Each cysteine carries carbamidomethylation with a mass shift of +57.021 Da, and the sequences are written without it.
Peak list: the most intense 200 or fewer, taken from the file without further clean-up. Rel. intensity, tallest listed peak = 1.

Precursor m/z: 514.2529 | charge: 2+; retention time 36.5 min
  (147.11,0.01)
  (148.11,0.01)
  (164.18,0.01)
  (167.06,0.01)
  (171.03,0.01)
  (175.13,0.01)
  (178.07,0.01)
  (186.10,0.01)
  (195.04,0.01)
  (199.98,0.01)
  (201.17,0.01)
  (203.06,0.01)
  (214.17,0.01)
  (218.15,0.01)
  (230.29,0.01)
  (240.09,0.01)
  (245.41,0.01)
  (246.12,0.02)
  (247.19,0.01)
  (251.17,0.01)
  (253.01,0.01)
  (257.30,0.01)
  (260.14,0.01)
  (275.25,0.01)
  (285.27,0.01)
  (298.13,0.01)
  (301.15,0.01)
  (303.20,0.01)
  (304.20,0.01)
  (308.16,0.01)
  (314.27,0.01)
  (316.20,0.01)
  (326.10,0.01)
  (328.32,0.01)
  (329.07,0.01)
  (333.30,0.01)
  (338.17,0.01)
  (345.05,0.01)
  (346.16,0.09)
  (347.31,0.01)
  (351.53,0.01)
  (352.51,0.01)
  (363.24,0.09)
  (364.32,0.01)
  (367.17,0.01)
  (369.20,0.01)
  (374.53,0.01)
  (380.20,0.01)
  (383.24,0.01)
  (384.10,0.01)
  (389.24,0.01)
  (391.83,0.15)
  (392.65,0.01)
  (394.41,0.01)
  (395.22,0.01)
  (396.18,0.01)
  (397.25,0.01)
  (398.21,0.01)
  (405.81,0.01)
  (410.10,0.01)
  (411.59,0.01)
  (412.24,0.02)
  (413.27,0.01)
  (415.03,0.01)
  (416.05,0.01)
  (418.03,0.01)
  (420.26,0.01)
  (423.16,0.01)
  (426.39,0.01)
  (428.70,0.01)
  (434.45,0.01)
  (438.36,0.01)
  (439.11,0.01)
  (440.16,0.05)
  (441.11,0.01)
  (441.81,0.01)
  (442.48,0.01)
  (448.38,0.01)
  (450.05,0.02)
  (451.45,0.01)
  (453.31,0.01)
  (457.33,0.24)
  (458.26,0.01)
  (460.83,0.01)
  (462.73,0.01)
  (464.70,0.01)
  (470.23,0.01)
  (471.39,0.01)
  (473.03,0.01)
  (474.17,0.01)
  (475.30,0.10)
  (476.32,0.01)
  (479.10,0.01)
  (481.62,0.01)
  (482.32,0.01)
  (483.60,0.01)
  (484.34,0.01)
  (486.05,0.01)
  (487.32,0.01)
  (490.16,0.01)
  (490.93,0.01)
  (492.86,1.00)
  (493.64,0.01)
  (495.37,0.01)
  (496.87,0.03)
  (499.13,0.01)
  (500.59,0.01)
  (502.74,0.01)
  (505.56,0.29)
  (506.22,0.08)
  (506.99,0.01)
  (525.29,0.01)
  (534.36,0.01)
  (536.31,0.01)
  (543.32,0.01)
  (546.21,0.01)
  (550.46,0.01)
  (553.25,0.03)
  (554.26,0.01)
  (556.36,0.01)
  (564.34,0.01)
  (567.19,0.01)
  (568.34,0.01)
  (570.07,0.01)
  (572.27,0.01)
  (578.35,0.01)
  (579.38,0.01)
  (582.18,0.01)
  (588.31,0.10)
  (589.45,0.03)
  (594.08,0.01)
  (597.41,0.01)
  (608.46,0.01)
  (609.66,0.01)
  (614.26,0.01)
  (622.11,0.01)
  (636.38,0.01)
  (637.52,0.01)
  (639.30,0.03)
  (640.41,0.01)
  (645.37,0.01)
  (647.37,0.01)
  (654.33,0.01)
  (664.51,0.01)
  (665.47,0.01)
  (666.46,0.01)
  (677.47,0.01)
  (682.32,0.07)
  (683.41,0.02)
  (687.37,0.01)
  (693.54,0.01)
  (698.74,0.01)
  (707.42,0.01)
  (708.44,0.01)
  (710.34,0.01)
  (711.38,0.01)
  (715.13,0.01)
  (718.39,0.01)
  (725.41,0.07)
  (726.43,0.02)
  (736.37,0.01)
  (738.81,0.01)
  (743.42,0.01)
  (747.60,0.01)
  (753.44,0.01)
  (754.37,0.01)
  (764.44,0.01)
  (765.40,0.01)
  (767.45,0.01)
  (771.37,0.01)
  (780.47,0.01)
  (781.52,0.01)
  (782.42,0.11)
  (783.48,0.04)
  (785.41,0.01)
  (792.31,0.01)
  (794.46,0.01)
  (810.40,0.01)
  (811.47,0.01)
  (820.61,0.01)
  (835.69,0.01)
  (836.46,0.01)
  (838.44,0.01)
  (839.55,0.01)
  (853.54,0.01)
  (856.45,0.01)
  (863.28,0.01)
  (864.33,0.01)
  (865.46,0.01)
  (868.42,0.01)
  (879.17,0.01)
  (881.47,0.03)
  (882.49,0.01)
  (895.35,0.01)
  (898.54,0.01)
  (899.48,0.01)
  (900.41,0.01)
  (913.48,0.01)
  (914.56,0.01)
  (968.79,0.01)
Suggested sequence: (carb)-AMGHIEAGAK
Conf.: 85%
Chemical formula: C42H70N14O14S; Theoretical neutral mass: 1026.4917 Da; Share of listed intensity explained: 50%; Cleavages seen: 6 of 9; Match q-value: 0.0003; From protein: Glyceraldehyde-3-phosphate dehydrogenase 2 (gapB, O34425); Organism: Bacillus subtilis; Precursor neutral mass: 1026.491 Da; Order not shown by the fragments: A1-M2, A7-A9
Marked peaks: 505.56 [precursor-18^2], 457.33 [y9^2 or y5-18], 391.83 [y8^2], 782.42 [y8], 588.31 [y6], 475.30 [y5], 363.24 [y7^2], 346.16 [y4], 506.22 [precursor-17^2], 725.41 [y7], 682.32 [b6], 440.16 [b4], 783.48 [y8 13C], 589.45 [y6 13C], 553.25 [b5], 881.47 [b9], 726.43 [y7 13C], 683.41 [b6 13C], 476.32 [y5 13C], 441.11 [b4 13C], 882.49 [b9 13C], 554.26 [b5 13C]

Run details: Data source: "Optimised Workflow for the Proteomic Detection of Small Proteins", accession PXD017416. Sample: Bacillus subtilis subsp. subtilis str. 168. Sample conditions: strain: 168 trp+; material: cells; extract: Lys-C digest; method: LTQ Orbitrap Elite, CID. The method of fragmentation was CID. Fragments were measured at unit resolution, so match them within 0.5 m/z.